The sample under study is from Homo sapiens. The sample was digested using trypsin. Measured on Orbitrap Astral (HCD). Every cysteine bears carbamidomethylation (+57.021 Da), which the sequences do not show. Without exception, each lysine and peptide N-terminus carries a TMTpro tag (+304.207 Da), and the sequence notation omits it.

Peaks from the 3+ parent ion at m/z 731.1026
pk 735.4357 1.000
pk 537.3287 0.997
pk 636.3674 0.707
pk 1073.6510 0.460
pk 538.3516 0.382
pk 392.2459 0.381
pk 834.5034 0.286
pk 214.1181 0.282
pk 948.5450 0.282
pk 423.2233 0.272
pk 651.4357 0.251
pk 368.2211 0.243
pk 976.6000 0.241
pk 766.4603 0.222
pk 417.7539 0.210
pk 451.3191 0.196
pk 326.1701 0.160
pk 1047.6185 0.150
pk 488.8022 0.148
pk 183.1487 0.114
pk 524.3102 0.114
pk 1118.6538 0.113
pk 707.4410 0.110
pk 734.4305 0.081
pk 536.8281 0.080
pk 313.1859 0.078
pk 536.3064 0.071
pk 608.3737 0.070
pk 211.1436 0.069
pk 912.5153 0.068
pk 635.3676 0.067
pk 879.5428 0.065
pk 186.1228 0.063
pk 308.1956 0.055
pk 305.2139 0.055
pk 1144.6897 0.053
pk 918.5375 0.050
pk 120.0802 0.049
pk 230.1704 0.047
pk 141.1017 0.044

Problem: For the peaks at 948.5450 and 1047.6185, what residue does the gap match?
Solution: Spacing 99.0735 -> valine (V), residue mass 99.0684.

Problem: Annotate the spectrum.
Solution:
120.0802,imm(F)
183.1487,PL-CO internal
186.1228,VN-CO internal
211.1436,PL internal
214.1181,VN internal
305.2139,intact tag
308.1956,PPL internal
313.1859,VVN internal
326.1701,PLD internal
392.2459,b1
423.2233,PPLD internal
451.3191,y1
488.8022,y6++
536.3064,PPLDL internal
537.3287,y7++
538.3516,y2
608.3737,a3
636.3674,b3
651.4357,y3
707.4410,a4
735.4357,b4
766.4603,y4
834.5034,b5
879.5428,y5
948.5450,b6
976.6000,y6
1047.6185,b7
1073.6510,y7
1118.6538,b8
1144.6897,y8

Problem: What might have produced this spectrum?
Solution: SPFVVNVAPPLDLSK (99%)

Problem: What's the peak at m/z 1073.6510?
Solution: m/z 1073.6510, ion y7, the last 7 residues (PPLDLSK), charge 1+.

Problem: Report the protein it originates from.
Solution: Filamin-C (FLNC, Q14315), residues 954 to 968.

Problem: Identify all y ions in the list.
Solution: y1, y2, y3, y4, y5, y6, y7 and y8.

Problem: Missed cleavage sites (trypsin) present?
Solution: Missed sites: 0.